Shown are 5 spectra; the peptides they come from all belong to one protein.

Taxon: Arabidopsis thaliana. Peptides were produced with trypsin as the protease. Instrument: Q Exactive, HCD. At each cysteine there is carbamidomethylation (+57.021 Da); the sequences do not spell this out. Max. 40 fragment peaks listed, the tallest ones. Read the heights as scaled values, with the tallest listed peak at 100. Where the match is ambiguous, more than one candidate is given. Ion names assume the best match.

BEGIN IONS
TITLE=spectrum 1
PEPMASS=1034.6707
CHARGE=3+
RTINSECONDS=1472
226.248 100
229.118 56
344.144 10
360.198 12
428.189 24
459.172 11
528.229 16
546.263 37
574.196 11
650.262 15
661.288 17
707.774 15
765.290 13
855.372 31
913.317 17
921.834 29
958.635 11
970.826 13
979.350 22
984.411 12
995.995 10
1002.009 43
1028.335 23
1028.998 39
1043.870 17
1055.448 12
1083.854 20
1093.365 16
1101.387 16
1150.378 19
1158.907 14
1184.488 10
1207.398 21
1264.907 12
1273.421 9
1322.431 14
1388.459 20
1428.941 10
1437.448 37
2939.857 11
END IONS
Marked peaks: y4 360.198, y6 +GE 546.263, y7 +D 661.288, y9 +GH 855.372, y9++ 428.189, y10 +E 984.411, y11 +A 1055.448, y11++ 528.229, y12 +E 1184.488, y13++ +D 650.262, y14++ +D 707.774, y15++ +D 765.290, y17++ +S[Phospho]E 913.317, y18++ +D 970.826, y19++ +D 1028.335, y21++ +DE 1150.378, y22++ +N 1207.398, y23++ +D 1264.907, y24++ +D 1322.431, y26++ +DD 1437.448, y26+++ 958.635, b2 +VE 229.118, b3 +D 344.144, b4 +D 459.172, b5 +D 574.196, y18-H3PO4++ 921.834, y19-H3PO4++ 979.350, y20-H3PO4++ 1043.870, y20-H2O++ 1083.854, y21-H3PO4++ 1101.387, y24-H3PO4++ 1273.421, y26-H3PO4++ 1388.459, y26-NH3++ 1428.941, precursor-H3PO4+++ 1002.009, precursor-NH3+++ 1028.998
Shortlist:
* VEDDDDNDEDDS[Phospho]EDDDEAEGHDGEAGGR (confidence 99%)

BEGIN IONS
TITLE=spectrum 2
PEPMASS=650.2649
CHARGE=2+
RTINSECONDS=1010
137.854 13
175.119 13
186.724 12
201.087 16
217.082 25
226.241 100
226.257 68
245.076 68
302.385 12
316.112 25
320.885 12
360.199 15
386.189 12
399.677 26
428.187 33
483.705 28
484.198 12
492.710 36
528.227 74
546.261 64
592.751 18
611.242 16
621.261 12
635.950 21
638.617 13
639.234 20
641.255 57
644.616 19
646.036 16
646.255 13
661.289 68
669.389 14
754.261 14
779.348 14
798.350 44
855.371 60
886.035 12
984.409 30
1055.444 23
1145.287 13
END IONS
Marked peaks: y1 +R 175.119, y4 +AGG 360.199, y6 +GE 546.261, y7 +D 661.289, y8 +H 798.350, y8++ 399.677, y9 +G 855.371, y9++ 428.187, y10 +E 984.409, y10++ 492.710, y11 +A 1055.444, y11++ 528.227, y12++ +E 592.751, b2 +DE 245.076, b3 +A 316.112, b6 +EGH 639.234, b7 +D 754.261, y10-H2O++ 483.705, y10-NH3++ 484.198, a2 217.082, a6 611.242, precursor-H2O++ 641.255, internal EA 201.087
Shortlist:
* DEAEGHDGEAGGR (confidence 99%)

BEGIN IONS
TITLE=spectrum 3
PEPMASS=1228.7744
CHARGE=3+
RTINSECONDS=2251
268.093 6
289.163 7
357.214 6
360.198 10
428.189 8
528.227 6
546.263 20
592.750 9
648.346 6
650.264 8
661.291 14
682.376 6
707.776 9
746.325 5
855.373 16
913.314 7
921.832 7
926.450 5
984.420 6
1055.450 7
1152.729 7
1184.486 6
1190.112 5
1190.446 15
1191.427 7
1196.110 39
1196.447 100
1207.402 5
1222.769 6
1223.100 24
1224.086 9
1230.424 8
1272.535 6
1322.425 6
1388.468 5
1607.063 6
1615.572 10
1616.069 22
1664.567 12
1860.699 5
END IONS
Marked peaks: y3 +GGR 289.163, y4 +A 360.198, y6 +GE 546.263, y7 +D 661.291, y9 +GH 855.373, y9++ 428.189, y10 +E 984.420, y11 +A 1055.450, y11++ 528.227, y12 +E 1184.486, y12++ 592.750, y13++ +D 650.264, y14++ +D 707.776, y17++ +S[Phospho]ED 913.314, y22++ 1207.402, y24++ +DD 1322.425, y30++ 1664.567, y31+++ +K 1152.729, b3 +LDK 357.214, b6 +PEV 682.376, b8 +ED 926.450, y26-H3PO4++ 1388.468, y30-H3PO4++ 1615.572, b16-NH3++ 921.832, precursor-H3PO4+++ 1196.110, precursor-H2O+++ 1222.769, precursor-NH3+++ 1223.100, precursor-H3PO4+++ isotope 1196.447, y30-H3PO4++ isotope 1616.069
Shortlist:
* LDKPEVEDDDDNDEDDS[Phospho]EDDDEAEGHDGEAGGR (confidence 99%)

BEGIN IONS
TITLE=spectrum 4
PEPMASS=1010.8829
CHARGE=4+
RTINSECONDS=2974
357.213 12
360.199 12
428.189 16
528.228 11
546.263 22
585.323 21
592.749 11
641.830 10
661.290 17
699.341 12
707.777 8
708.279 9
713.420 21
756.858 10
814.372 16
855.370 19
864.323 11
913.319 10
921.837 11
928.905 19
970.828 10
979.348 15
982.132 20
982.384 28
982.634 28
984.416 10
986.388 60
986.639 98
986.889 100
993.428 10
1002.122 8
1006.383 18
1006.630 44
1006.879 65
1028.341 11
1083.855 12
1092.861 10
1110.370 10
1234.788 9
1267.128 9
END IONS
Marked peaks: y4 360.199, y6 +GE 546.263, y7 +D 661.290, y9 +GH 855.370, y9++ 428.189, y10 +E 984.416, y11++ +A 528.228, y12++ +E 592.749, y14++ +DD 707.777, y17++ +S[Phospho]ED 913.319, y18++ +D 970.828, y19++ +D 1028.341, y20++ +E 1092.861, b3 +KID 357.213, b5 +LD 585.323, b6 +K 713.420, b11++ 641.830, b12++ +D 699.341, b13++ +D 756.858, b14++ +D 814.372, b16++ +ND 928.905, b17++ +E 993.428, y17-H3PO4++ 864.323, y18-H3PO4++ 921.837, y19-H3PO4++ 979.348, y20-H2O++ 1083.855, precursor-H3PO4++++ 986.388, precursor-H2O++++ 1006.383, precursor-NH3++++ 1006.630, y14++ isotope 708.279, precursor-H3PO4++++ isotope 986.639, precursor-H3PO4++++ 2nd isotope 986.889, precursor-NH3++++ isotope 1006.879
Shortlist:
* KIDLDKPEVEDDDDNDEDDS[Phospho]EDDDEAEGHDGEAGGR (confidence 99%)

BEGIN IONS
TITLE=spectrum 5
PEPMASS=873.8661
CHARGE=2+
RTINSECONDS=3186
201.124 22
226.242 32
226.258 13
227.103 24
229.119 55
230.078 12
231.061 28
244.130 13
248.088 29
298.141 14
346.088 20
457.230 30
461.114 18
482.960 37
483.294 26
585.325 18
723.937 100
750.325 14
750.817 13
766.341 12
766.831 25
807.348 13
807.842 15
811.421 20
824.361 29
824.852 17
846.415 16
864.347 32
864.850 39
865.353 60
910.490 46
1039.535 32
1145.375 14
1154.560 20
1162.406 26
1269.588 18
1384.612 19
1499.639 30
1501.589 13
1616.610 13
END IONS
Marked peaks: y2 +ND 248.088, y10 1162.406, b2 +ID 229.119, b4 +LD 457.230, b5 +K 585.325, b7 +PE 811.421, b8 +V 910.490, b9 +E 1039.535, b10 +D 1154.560, b11 +D 1269.588, b12 +D 1384.612, b13 +D 1499.639, b13++ 750.325, b14++ +N 807.348, y2-H2O 230.078, y2-NH3 231.061, y3-NH3 346.088, y4-NH3 461.114, y10-NH3 1145.375, y13-NH3 1501.589, y14-NH3 1616.610, a2 201.124, precursor-NH3++ 865.353, internal PE 227.103, internal DK 244.130
Shortlist:
* IDLDKPEVEDDDDND (confidence 99%)

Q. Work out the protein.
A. Nascent polypeptide-associated complex subunit alpha-like protein 3 (At5g13850, Q6ICZ8).

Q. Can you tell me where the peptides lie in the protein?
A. KIDLDKPEVEDDDDNDEDDSEDDDEAEGHDGEAGGR (17-52), IDLDKPEVEDDDDND (18-32), LDKPEVEDDDDNDEDDSEDDDEAEGHDGEAGGR (20-52), VEDDDDNDEDDSEDDDEAEGHDGEAGGR (25-52), DEAEGHDGEAGGR (40-52).

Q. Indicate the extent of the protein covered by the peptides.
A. Coverage: 36 of 204 residues, 18%.